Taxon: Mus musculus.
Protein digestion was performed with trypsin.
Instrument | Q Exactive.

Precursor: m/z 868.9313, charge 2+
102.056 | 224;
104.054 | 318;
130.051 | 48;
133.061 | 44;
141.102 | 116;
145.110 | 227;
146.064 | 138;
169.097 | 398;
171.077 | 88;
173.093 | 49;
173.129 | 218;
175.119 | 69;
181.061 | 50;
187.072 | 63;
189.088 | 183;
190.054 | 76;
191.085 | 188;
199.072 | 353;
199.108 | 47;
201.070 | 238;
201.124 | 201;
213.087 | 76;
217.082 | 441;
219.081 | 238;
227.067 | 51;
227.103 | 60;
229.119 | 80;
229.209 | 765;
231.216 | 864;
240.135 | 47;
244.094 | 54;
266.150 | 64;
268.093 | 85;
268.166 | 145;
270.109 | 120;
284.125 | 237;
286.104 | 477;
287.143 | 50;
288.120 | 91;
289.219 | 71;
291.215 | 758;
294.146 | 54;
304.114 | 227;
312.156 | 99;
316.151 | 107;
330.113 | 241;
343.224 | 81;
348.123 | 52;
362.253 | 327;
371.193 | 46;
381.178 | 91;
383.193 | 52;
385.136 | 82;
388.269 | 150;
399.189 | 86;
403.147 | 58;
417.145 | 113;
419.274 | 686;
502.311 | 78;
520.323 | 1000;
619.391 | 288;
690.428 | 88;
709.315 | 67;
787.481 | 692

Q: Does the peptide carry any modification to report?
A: Yes, modified as follows: an iTRAQ 4-plex tag on K16.

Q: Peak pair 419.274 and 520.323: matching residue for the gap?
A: That is a gap of 101.049, so it matches threonine (T) (residue mass 101.048).

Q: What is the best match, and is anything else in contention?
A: MSESLDTADPAVTGAK[+144.1021]
Confidence in the match: 0.99
Next best: none found

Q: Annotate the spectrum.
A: {"520.323": "y4", "291.215": "y1", "787.481": "y7", "419.274": "y3", "286.104": "internal SES-H2O", "217.082": "internal SE", "169.097": "internal PA", "199.072": "internal SE-H2O", "362.253": "y2", "104.054": "Imm-M", "619.391": "y5", "330.113": "b3-H2O", "219.081": "b2", "201.070": "b2-H2O", "284.125": "internal ADP", "145.110": "whole tag", "304.114": "internal SES", "102.056": "Imm-E", "173.129": "internal SL-CO", "201.124": "internal SL", "191.085": "a2", "189.088": "internal SE-CO", "268.166": "internal PAV", "270.109": "internal DTA-H2O", "141.102": "internal PA-CO", "417.145": "b4-H2O", "316.151": "internal SLD", "288.120": "internal DTA", "690.428": "y6", "229.119": "internal LD", "502.311": "y4-H2O", "213.087": "internal DP", "187.072": "internal AD", "403.147": "internal DTAD", "348.123": "b3", "383.193": "internal DPAV", "173.093": "internal TA"}

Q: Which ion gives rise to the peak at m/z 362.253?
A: It is y2 at m/z 362.253: the last 2 residues (AK), charge 1+.